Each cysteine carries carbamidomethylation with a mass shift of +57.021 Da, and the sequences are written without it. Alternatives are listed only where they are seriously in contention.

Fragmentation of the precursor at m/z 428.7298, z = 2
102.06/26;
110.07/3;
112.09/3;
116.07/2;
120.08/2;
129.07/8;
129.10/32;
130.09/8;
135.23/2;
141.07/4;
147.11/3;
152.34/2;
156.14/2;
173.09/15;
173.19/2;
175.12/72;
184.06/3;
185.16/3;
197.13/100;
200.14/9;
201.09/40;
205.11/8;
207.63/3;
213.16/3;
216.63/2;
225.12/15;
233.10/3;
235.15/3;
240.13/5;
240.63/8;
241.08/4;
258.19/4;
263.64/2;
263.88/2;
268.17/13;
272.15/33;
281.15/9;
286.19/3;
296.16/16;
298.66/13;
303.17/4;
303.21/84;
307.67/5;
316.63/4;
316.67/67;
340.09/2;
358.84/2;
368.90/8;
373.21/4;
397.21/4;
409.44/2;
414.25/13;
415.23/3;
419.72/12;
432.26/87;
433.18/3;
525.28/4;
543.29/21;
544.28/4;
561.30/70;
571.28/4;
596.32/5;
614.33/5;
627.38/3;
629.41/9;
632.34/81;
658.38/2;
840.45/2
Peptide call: (pyro)-QLAEKER - 75%; else (pyro)-QLAEEKR - 20%
Fragment annotation, assuming the first: 102.06: imm E, 112.09: imm R-NH3, 173.09: AE-CO internal, 175.12: y1, 197.13: a2, 201.09: AE internal, 225.12: b2, 268.17: a3, 272.15: y4-H2O²⁺, 281.15: y4²⁺, 296.16: b3, 307.67: y5-H2O²⁺, 316.67: y5²⁺, 373.21: y6²⁺, 414.25: y3-H2O, 415.23: y3-NH3, 419.72: parent-H2O²⁺, 432.26: y3, 543.29: y4-H2O, 544.28: y4-NH3, 561.30: y4, 614.33: y5-H2O, 632.34: y5

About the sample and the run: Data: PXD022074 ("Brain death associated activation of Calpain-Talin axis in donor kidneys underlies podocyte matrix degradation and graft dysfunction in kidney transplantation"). organism=Homo sapiens. Experimental condition: run type: fraction series; material: kidney cortex biopsy, pooled; fraction: gel slice 04. Digestion of the proteins employed trypsin. Instrument used: Q Exactive HF.